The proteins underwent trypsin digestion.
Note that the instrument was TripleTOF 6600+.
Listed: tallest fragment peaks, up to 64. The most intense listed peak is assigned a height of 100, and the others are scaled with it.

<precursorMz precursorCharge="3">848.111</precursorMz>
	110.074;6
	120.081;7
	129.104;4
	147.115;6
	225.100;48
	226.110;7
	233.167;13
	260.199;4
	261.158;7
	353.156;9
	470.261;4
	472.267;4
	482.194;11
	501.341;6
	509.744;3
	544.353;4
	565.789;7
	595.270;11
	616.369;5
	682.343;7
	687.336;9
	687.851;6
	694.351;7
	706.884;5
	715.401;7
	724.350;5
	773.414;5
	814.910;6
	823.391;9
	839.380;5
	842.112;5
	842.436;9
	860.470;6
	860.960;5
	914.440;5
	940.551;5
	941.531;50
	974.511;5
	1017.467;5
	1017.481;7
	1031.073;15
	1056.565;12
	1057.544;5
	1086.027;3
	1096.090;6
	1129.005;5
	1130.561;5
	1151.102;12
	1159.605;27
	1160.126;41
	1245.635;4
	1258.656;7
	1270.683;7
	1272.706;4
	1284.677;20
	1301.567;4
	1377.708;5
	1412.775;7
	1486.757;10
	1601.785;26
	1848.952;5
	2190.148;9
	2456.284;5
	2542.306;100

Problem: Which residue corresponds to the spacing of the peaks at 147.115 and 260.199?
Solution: The two peaks differ by 113.084; this matches leucine or isoleucine (L/I), residue mass 113.084.

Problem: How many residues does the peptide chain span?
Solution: 22 residues.

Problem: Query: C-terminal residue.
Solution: The residue is lysine (K).

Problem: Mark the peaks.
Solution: {"y1": 147.12, "y2": 260.20, "y4": 501.34, "y5": 616.37, "y8": 941.53, "y9": 1056.57, "y11": 1284.68, "y12": 1412.78, "y12²⁺": 706.88, "y15²⁺": 860.47, "y16": 1848.95, "y17²⁺": 974.51, "y18²⁺": 1031.07, "y19": 2190.15, "y20²⁺": 1159.61, "y20³⁺": 773.41, "b2": 225.10, "b3": 353.16, "b4": 482.19, "b6": 694.35, "b7": 823.39, "b9": 1017.48, "b10": 1130.56, "b10²⁺": 565.79, "b11": 1258.66, "b12²⁺": 687.34, "b13": 1486.76, "b14": 1601.79, "b16²⁺": 914.44, "y1-H2O": 129.10, "y20-NH3²⁺": 1151.10, "prec-H2O³⁺": 842.11, "prec-NH3³⁺": 842.44, "prec": 2542.31, "internal-QELV": 470.26, "internal-PEVDQI": 682.34}

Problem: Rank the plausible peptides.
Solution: SHQELVEGHLKDIDPEVDQIIK
Match probability: 99%